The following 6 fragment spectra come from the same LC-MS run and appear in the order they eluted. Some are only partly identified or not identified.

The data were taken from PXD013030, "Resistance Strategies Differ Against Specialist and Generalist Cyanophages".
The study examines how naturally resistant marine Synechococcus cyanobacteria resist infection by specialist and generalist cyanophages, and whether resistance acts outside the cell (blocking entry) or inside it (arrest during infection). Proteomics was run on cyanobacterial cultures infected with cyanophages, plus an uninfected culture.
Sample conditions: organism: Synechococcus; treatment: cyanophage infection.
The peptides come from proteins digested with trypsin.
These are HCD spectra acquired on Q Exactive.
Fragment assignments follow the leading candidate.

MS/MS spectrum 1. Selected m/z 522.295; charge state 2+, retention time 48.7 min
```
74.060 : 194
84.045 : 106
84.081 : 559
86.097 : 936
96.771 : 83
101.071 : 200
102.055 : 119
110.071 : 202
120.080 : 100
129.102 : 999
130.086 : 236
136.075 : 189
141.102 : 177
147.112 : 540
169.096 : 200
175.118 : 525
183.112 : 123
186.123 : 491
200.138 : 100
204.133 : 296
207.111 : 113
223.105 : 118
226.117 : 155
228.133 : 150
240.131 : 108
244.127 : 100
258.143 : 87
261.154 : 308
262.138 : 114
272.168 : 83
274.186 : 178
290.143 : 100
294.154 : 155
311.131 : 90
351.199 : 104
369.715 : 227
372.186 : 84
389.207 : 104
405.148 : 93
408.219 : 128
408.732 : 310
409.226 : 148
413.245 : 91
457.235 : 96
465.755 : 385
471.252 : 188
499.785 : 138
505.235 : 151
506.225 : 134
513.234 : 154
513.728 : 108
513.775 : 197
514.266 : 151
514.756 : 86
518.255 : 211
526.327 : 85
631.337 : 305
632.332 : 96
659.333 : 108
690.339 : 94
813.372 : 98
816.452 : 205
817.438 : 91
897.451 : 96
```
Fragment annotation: 84.045 -> imm(E-H2O); 84.081 -> imm(K-NH3); 86.097 -> imm(L/I); 101.071 -> imm(Q); 102.055 -> imm(E); 129.102 -> y1-H2O; 130.086 -> y1-NH3; 147.112 -> y1; 200.138 -> a2; 228.133 -> b2; 244.127 -> y2-NH3; 261.154 -> y2; 372.186 -> y3-NH3; 389.207 -> y3; 408.732 -> y6 2+; 413.245 -> b3; 457.235 -> y7-NH3 2+; 465.755 -> y7 2+; 513.775 -> parent-NH3 2+; 518.255 -> y4; 526.327 -> b4; 631.337 -> y5; 816.452 -> y6
First choice: LNK(+57.02)IEQNK
Conf.: 0.90
Competing matches: none close

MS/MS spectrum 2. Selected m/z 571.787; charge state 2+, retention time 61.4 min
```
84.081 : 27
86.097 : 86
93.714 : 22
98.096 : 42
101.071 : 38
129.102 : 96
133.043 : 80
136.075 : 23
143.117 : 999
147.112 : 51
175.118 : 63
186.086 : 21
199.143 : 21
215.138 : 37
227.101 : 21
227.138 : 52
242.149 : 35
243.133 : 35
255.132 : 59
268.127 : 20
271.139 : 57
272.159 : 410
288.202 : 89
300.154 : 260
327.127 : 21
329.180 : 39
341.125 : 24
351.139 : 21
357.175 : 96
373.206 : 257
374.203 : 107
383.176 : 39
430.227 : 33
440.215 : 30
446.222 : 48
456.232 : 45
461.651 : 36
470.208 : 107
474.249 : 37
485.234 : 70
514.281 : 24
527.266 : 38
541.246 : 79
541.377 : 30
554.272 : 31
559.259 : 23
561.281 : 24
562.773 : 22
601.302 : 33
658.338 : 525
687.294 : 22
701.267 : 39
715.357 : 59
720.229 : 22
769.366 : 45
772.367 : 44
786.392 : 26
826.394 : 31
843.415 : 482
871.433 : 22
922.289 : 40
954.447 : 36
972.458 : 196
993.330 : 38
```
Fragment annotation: 84.081 -> imm(K-NH3); 86.097 -> imm(L/I); 101.071 -> imm(Q); 129.102 -> y1-H2O; 143.117 -> a1; 147.112 -> y1; 186.086 -> GQ internal; 227.101 -> PE internal; 272.159 -> a2; 300.154 -> b2; 329.180 -> a3; 357.175 -> b3; 373.206 -> y3; 474.249 -> y4; 485.234 -> b4; 561.281 -> y5; 658.338 -> y6; 769.366 -> y7-NH3; 786.392 -> y7; 826.394 -> y8-NH3; 843.415 -> y8; 954.447 -> y9-H2O; 972.458 -> y9
First choice: (+57.02)-LEGQPSTPEK
Conf.: 0.85
Competing matches: none close

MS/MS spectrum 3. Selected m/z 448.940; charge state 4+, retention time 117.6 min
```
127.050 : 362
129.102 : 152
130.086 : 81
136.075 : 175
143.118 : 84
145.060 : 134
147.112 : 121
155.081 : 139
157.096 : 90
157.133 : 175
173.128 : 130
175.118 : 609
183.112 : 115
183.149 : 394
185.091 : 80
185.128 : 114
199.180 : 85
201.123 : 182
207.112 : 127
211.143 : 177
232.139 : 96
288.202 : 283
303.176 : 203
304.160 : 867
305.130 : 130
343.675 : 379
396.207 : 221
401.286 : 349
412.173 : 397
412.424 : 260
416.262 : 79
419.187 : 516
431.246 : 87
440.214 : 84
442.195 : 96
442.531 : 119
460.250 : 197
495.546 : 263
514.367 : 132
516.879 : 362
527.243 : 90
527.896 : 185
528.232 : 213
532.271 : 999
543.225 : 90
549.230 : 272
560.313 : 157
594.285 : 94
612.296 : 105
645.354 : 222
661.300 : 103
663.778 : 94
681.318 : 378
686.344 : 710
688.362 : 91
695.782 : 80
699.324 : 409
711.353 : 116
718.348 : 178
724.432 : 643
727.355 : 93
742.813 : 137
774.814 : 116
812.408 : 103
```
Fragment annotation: 175.118 -> y1; 303.176 -> y2; 412.173 -> y15 4+; 412.424 -> y15 4+ iso1; 416.262 -> y3; 560.313 -> y5; 663.778 -> y12-CH4SO 2+; 695.782 -> y12 2+; 742.813 -> y14-CH4SO 2+; 774.814 -> y14 2+
First choice: FPSASDM(+15.99)ESVQGSIQR, carrying a calcium ion in place of two protons (+37.947 Da) at an undetermined site
Conf.: 0.40
Competing matches: none close

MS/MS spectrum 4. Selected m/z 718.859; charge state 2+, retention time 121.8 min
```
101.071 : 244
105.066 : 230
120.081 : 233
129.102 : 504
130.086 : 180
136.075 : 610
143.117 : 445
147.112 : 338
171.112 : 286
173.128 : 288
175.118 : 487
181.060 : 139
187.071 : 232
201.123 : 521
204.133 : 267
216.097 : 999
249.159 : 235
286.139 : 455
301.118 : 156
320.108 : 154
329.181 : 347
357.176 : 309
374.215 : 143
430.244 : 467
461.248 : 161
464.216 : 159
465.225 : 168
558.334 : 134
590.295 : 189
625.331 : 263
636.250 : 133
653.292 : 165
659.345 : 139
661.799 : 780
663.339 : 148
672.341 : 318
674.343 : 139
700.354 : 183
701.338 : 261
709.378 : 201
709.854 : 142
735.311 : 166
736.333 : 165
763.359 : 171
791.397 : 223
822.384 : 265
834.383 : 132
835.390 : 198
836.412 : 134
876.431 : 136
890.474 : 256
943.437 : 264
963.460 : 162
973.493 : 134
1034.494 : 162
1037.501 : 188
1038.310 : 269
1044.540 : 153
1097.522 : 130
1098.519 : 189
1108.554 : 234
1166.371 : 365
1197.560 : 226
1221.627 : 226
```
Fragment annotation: 101.071 -> imm(Q); 129.102 -> y1-H2O; 130.086 -> y1-NH3; 147.112 -> y1; 216.097 -> b2; 329.181 -> b3; 430.244 -> y3-H2O; 663.339 -> y5; 709.854 -> parent-H2O 2+; 791.397 -> y6; 890.474 -> y7; 1037.501 -> y8; 1044.540 -> y9-CH4SO; 1108.554 -> y9; 1221.627 -> y10
First choice: SQLAM(+15.99)VQTNW(+15.99)VK
Conf.: 0.70
Competing matches: none close

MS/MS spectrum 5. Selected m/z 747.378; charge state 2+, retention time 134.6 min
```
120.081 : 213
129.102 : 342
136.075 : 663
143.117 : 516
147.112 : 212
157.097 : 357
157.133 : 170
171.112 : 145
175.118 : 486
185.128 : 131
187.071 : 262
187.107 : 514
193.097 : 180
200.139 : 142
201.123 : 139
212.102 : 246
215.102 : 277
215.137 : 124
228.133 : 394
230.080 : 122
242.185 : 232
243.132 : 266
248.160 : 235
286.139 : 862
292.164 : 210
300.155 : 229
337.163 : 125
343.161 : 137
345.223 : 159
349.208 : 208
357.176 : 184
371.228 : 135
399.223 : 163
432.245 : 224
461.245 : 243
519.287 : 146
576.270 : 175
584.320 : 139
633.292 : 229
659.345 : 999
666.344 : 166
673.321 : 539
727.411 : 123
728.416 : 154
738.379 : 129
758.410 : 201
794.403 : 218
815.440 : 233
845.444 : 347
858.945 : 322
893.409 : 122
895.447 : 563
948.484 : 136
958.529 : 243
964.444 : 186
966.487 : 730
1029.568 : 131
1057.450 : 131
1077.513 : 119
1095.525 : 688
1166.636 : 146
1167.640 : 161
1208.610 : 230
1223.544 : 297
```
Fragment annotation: 120.081 -> imm(F); 129.102 -> a2; 147.112 -> y1; 157.097 -> b2; 248.160 -> y2; 286.139 -> b3; 300.155 -> GEL internal; 349.208 -> y3; 371.228 -> a4; 399.223 -> b4; 432.245 -> y4; 666.344 -> y6; 794.403 -> y7; 895.447 -> y8; 948.484 -> y9-H2O; 966.487 -> y9; 1077.513 -> y10-H2O; 1095.525 -> y10; 1208.610 -> y11
First choice: VGELEATQFST(-18.01)TTK
Conf.: 0.75
Competing matches: VGELEATQFS(-18.01)TTTK 0.05; VGELEATQFSTT(-18.01)TK 0.05
The doubt is over which residue is modified.

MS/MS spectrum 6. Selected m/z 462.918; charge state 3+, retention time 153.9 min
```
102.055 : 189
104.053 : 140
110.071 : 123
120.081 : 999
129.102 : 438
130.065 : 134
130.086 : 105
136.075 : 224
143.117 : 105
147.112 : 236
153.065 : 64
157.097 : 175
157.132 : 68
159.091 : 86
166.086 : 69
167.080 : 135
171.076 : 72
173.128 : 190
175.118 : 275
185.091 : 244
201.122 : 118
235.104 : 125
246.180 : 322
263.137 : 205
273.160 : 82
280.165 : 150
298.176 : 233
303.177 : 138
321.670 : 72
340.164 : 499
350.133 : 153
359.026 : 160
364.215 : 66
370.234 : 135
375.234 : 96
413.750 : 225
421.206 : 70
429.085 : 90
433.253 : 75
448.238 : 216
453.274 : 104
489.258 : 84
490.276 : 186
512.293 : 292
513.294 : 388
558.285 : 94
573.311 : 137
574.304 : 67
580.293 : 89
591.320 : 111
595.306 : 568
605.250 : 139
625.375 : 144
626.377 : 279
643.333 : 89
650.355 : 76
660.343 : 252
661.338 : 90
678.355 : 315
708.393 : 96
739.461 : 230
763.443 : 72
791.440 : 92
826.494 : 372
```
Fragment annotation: 120.081 -> imm(F); 129.102 -> y1-H2O; 130.086 -> y1-NH3; 136.075 -> imm(Y); 147.112 -> y1; 246.180 -> y2; 350.133 -> FSD internal; 433.253 -> b3; 448.238 -> y4; 490.276 -> b4; 573.311 -> b5-H2O; 591.320 -> b5; 595.306 -> y5; 650.355 -> a6; 660.343 -> b6-H2O; 678.355 -> b6; 708.393 -> y6; 763.443 -> a7; 791.440 -> b7
First choice: RLYGTSLFSDVK via the M+1 peak
Conf.: 0.99
Competing matches: none close